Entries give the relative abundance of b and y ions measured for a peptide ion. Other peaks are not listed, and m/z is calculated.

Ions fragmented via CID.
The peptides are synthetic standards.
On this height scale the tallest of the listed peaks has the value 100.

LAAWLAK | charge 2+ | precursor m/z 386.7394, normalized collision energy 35
147.113(2) "y1"
185.128(39) "b2"
218.150(3) "y2"
256.166(4) "b3"
294.679(1) "y5 2+"
331.234(3) "y3"
442.245(2) "b4"
517.313(10) "y4"
555.329(2) "b5"
588.350(100) "y5"
626.366(3) "b6"
659.388(24) "y6"

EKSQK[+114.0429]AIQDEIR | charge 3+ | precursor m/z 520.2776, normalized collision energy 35
175.119(4) "y1"
258.145(2) "b2"
288.203(6) "y2"
330.669(12) "y5 2+"
345.177(1) "b3"
358.190(3) "b5 2+"
387.211(12) "y6 2+"
393.709(4) "b6 2+"
417.246(8) "y3"
422.730(4) "y7 2+"
450.251(28) "b7 2+"
473.235(3) "b4"
514.280(16) "b8 2+"
532.273(40) "y4"
543.799(7) "y8 2+"
571.794(4) "b9 2+"
607.828(1) "y9 2+"
636.315(3) "b10 2+"
651.344(17) "y10 2+"
660.331(100) "y5"
692.857(4) "b11 2+"
715.373(4) "b5"
773.415(18) "y6"
786.410(6) "b6"
844.452(5) "y7"
899.495(3) "b7"

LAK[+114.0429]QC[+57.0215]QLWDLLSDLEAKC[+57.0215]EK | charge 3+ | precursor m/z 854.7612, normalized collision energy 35
427.266(34) "b3"
436.186(16) "y3"
439.226(8) "y7 2+"
496.740(5) "y8 2+"
540.255(11) "y9 2+"
555.325(11) "b4"
564.281(8) "y4"
571.792(3) "b8 2+"
596.798(8) "y10 2+"
629.306(8) "b9 2+"
635.318(21) "y5"
653.340(16) "y11 2+"
685.848(5) "b10 2+"
710.853(13) "y12 2+"
715.356(8) "b5"
742.390(8) "b11 2+"
764.361(32) "y6"
785.906(5) "b12 2+"
803.893(26) "y13 2+"
843.414(21) "b6"
860.435(3) "y14 2+"
877.445(18) "y7"
899.961(5) "b14 2+"
924.464(18) "y15 2+"
956.498(11) "b7"
964.483(5) "b15 2+"
992.472(18) "y8"
1000.001(3) "b16 2+"
1004.479(97) "y16 2+"
1064.049(5) "b17 2+"
1068.509(100) "y17 2+"
1079.504(42) "y9"
1142.578(5) "b8"
1144.064(8) "b18 2+"
1189.578(29) "y18 2+"
1192.588(16) "y10"
1208.585(8) "b19 2+"
1225.096(3) "y19 2+"
1257.604(8) "b9"
1305.672(5) "y11"
1370.688(3) "b10"
1420.699(5) "y12"
1483.773(3) "b11"
1606.778(3) "y13"

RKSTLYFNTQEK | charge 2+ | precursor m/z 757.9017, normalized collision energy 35
276.155(5) "y2"
285.203(2) "b2"
372.235(1) "b3"
404.214(3) "y3"
448.753(1) "b7 2+"
465.222(1) "y7 2+"
473.283(7) "b4"
505.262(12) "y4"
521.764(2) "y8 2+"
556.298(5) "b9 2+"
586.367(17) "b5"
619.305(15) "y5"
620.328(14) "b10 2+"
679.851(3) "y11 2+"
684.849(21) "b11 2+"
749.430(100) "b6"
766.373(11) "y6"
896.499(29) "b7"
929.436(14) "y7"
1010.542(25) "b8"
1042.520(4) "y8"
1111.589(11) "b9"
1143.568(3) "y9"
1230.600(5) "y10"
1239.648(27) "b10"
1358.695(5) "y11"
1368.691(16) "b11"

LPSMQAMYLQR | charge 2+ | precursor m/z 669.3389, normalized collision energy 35
211.144(2) "b2"
298.176(6) "b3"
303.178(5) "y2"
416.262(13) "y3"
429.217(4) "b4"
455.234(1) "y7 2+"
520.754(1) "y8 2+"
557.275(9) "b5"
564.270(2) "y9 2+"
579.325(26) "y4"
612.797(100) "y10 2+"
628.312(8) "b6"
710.365(27) "y5"
759.353(5) "b7"
781.403(46) "y6"
909.461(36) "y7"
922.416(5) "b8"
1035.500(3) "b9"
1040.502(12) "y8"
1127.534(30) "y9"
1163.559(3) "b10"
1224.586(3) "y10"

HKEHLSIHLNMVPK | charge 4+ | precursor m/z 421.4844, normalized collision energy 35
147.113(8) "y1"
244.166(25) "y2"
244.798(5) "b6 3+"
266.161(16) "b2"
280.158(1) "y7 3+"
282.492(1) "b7 3+"
294.662(5) "y5 2+"
323.177(22) "b5 2+"
328.179(13) "b8 3+"
343.234(8) "y3"
346.864(3) "y9 3+"
351.204(8) "y6 2+"
365.873(5) "b9 3+"
366.693(4) "b6 2+"
384.558(6) "y10 3+"
395.204(9) "b3"
403.888(100) "b10 3+"
430.245(2) "y11 3+"
447.568(30) "b11 3+"
473.259(2) "y12 3+"
474.274(19) "y4"
476.276(7) "y8 2+"
480.591(8) "b12 3+"
491.764(72) "b8 2+"
512.942(5) "b13 3+"
515.957(8) "y13 3+"
519.792(20) "y9 2+"
532.263(10) "b4"
548.307(7) "b9 2+"
576.334(15) "y10 2+"
588.317(21) "y5"
605.328(13) "b10 2+"
645.347(2) "b5"
670.848(38) "b11 2+"
701.401(5) "y6"
720.382(25) "b12 2+"
838.460(1) "y7"
845.463(2) "b7"

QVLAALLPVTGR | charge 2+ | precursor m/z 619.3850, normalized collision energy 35
228.134(4) "b2"
333.188(3) "y3"
341.218(7) "b3"
412.255(6) "b4"
483.293(10) "b5"
505.821(2) "y10 2+"
529.309(100) "y5"
596.377(20) "b6"
642.393(48) "y6"
709.461(37) "b7"
755.477(35) "y7"
826.515(24) "y8"
897.552(16) "y9"
905.582(1) "b9"
1010.636(18) "y10"